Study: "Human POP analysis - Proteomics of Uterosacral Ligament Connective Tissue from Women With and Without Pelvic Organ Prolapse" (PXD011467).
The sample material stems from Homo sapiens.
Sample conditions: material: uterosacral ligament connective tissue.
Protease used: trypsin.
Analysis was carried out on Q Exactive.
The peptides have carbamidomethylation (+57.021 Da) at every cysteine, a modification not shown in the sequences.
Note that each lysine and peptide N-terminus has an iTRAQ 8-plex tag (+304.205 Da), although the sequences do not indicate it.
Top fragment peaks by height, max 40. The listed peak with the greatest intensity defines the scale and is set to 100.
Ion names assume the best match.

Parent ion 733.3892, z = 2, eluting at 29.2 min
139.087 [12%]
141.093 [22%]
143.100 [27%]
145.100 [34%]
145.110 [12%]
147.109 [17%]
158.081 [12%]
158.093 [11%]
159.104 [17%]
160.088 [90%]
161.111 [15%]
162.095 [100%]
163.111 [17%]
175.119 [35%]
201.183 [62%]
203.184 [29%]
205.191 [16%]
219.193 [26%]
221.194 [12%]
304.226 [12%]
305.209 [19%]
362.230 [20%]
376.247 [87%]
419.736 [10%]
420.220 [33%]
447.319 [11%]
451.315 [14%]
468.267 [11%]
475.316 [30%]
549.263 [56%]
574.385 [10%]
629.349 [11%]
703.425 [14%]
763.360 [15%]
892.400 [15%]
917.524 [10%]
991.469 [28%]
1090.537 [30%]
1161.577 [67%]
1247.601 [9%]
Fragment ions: {"b1": 376.247, "y5": 549.263, "y1": 175.119, "y4": 420.220, "y10": 1090.537, "b2": 475.316, "y9": 991.469, "y7": 763.360, "y8": 892.400, "b4": 703.425, "y1-NH3": 158.093, "a2": 447.319, "b3": 574.385, "b6": 917.524}
Candidates:
* AVVEVDESGTR, probability 99%
Elemental formula: C54[13C]7H104N17[15N]O23
Calculated monoisotopic mass: 1464.7727 Da
Precursor error: -6.0 ppm
Matched intensity: 36%
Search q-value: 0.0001
From protein: Plasma serine protease inhibitor (SERPINA5, P05154)
Protein's organism: Homo sapiens